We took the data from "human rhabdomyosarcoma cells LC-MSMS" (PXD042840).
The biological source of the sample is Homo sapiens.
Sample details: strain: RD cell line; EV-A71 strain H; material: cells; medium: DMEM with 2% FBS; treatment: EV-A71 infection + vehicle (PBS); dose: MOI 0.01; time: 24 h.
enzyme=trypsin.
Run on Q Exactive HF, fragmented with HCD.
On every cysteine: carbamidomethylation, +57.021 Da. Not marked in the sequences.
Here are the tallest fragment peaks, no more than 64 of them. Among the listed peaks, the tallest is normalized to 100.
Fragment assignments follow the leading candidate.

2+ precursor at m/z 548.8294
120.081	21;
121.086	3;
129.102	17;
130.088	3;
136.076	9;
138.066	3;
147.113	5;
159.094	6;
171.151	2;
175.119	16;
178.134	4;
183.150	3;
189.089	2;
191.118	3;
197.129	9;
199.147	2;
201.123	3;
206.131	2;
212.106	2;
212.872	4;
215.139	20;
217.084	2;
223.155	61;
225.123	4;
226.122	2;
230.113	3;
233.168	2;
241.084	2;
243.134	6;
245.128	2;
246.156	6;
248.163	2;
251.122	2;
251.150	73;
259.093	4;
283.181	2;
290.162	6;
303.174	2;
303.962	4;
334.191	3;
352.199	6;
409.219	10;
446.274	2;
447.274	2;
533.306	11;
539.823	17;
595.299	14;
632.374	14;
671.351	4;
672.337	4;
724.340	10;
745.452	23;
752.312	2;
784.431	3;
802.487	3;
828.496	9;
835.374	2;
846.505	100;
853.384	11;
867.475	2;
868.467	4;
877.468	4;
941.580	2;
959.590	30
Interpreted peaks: 175.119 is y(1) +R, 446.274 is y(4) +LAS, 533.306 is y(5) +S, 632.374 is y(6) +V, 745.452 is y(7) +I, 846.505 is y(8) +T, 959.590 is y(9) +L, 251.150 is b(2) +HL, 352.199 is b(3) +T, 245.128 is y(2)-NH3, 828.496 is y(8)-H2O, 941.580 is y(9)-H2O, 334.191 is b(3)-H2O, 447.274 is b(4)-H2O, 223.155 is a(2), 539.823 is precursor-H2O^2+, 197.129 is internal-LT-H2O, 201.123 is internal-SL, 215.139 is internal-LT
Proposed sequence: HLTIVSLASR, probability 99%
PTMs: none | Molecular formula: C48H85N15O14 | Precursor error: +3.8 ppm | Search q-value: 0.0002 | Source protein: COP9 signalosome complex subunit 7b (COPS7B, Q9H9Q2) | Organism: Homo sapiens | Measured neutral mass: 1095.644 Da | Stretches of unproven order: L7-S9
Likely co-fragmented peptide: ELEEWYAR/2 at m/z 548.26, with 243.134 is b(2), 246.156 is y(2), 409.219 is y(3), 595.299 is y(4), 724.340 is y(5), 853.384 is y(6)